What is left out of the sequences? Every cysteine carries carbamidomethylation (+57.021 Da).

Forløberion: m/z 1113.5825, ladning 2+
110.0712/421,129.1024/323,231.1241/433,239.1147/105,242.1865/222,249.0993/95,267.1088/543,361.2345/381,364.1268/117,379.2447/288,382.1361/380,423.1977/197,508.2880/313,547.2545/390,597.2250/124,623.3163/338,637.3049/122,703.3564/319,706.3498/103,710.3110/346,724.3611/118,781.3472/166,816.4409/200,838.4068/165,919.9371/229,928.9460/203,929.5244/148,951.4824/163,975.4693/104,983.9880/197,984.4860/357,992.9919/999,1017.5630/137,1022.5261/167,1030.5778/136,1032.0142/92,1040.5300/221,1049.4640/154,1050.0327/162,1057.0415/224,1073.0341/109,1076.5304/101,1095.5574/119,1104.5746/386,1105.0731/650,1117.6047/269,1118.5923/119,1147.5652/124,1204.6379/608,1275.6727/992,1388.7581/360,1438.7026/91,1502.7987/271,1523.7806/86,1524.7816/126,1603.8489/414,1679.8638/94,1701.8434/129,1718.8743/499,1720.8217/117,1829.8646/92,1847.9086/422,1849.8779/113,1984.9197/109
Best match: LKHEDTNLASSTIIRPGMDK [90%]
PTMs: none
Precursor mass error: +1.4 ppm
Cleavages seen: 16 of 19
Precursor neutral mass: 2225.150 Da
Peak identities: 547.2545 y5; 703.3564 y6; 816.4409 y7; 929.5244 y8; 1030.5778 y9; 1117.6047 y10; 1204.6379 y11; 1275.6727 y12; 1388.7581 y13; 1502.7987 y14; 1603.8489 y15; 1718.8743 y16; 1847.9086 y17; 992.9919 y18^2+; 1057.0415 y19^2+; 242.1865 b2; 379.2447 b3; 508.2880 b4; 623.3163 b5; 724.3611 b6; 838.4068 b7; 951.4824 b8; 1022.5261 b9; 1040.5300 b19^2+; 129.1024 y1-H2O; 1701.8434 y16-NH3; 983.9880 y18-H2O^2+; 984.4860 y18-NH3^2+; 361.2345 b3-H2O; 706.3498 b6-H2O; 1032.0142 b19-NH3^2+; 1104.5746 parent-H2O^2+; 1105.0731 parent-NH3^2+; 239.1147 internal-HE-CO; 249.0993 internal-HE-H2O; 267.1088 internal-HE; 364.1268 internal-HED-H2O; 382.1361 internal-HED; 110.0712 H immonium

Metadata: The sample under study is from Homo sapiens. Experimental condition: clinical group: histologically normal; time: adult; material: retina; extract: basic reversed-phase peptide fractionation; method: basic reversed-phase fractionation, LTQ Orbitrap Elite; fraction: 10. The digestion used trypsin. The spectra were recorded with HCD fragmentation.